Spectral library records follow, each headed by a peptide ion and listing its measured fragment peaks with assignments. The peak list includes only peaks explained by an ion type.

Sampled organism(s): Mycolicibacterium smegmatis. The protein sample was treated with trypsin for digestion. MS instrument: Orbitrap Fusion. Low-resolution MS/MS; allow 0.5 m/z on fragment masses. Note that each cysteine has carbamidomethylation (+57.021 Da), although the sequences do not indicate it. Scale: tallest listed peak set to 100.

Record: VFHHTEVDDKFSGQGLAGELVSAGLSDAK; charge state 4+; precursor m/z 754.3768
(129.11 59) y1-H2O
(147.08 41) y1
(200.11 30) y2-H2O
(218.20 64) y2
(312.15 20) b5²⁺
(333.15 37) y3
(384.26 52) b3
(420.25 37) y4
(521.30 22) b4
(533.29 23) y5
(590.38 87) y6
(661.39 45) y7
(662.31 20) y7+i
(748.44 100) y8
(749.33 46) y8+i
(751.40 20) b6
(843.26 36) b15²⁺
(847.45 47) y9
(848.61 19) y9+i
(850.42 32) b7
(923.50 24) y27³⁺
(960.49 19) y10
(1080.64 22) b9
Match probability: 0.99

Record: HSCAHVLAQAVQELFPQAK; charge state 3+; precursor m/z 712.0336
(129.08 33) y1-H2O
(147.15 17) y1
(200.15 19) y2-H2O
(201.17 23) y2-NH3
(297.26 84) b5²⁺
(346.83 76) b6²⁺
(403.32 40) b7²⁺
(438.72 29) b8²⁺
(443.23 100) y4
(444.29 23) y4+i
(456.18 15) b4
(503.01 78) b9²⁺
(538.45 65) b10²⁺
(590.40 36) y5
(591.30 15) y5+i
(593.21 34) b5
(594.14 11) b5+i
(692.23 16) b6
(703.35 17) y6
(716.47 18) b13²⁺
(832.45 22) y7
(876.45 18) b8
(960.52 19) y8
(1059.70 11) y9
Match probability: 0.99

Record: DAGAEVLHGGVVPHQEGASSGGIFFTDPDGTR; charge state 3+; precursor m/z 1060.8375
(159.07 17) a2
(175.11 25) y1
(187.16 16) b2
(244.10 18) b3
(315.14 21) b4
(333.16 39) y3
(444.31 19) b5
(528.32 9) y9²⁺ or y5-NH3
(543.25 13) b6
(545.30 100) y5
(546.26 27) y5+i
(670.64 9) b14²⁺
(734.51 11) b15²⁺
(761.43 12) y7
(793.43 19) b8
(794.47 11) b8+i
(857.32 12) y17²⁺
(863.24 10) b18²⁺
(908.55 16) y8
(978.56 11) b21²⁺ or a11
(1006.51 15) b11
(1038.74 26) y20²⁺
(1105.59 28) b12
(1106.61 22) b12+i
(1320.13 11) y26²⁺
Match probability: 0.99

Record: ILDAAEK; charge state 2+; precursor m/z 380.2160
(129.14 32) y1-H2O
(147.11 42) y1
(199.25 58) a2
(227.15 8) b2
(258.13 100) y2-H2O or y5-H2O²⁺
(276.16 32) y2
(329.31 4) y3-H2O
(347.23 33) y3
(371.30 9) parent-H2O²⁺
(400.26 3) y4-H2O
(418.27 42) y4
(419.31 6) y4+i
(484.32 2) b5
(515.31 3) y5-H2O
(516.27 3) y5-NH3
(533.31 44) y5
(534.34 6) y5+i
(628.33 3) y6-H2O
(646.39 30) y6
(647.32 8) y6+i
Match probability: 0.99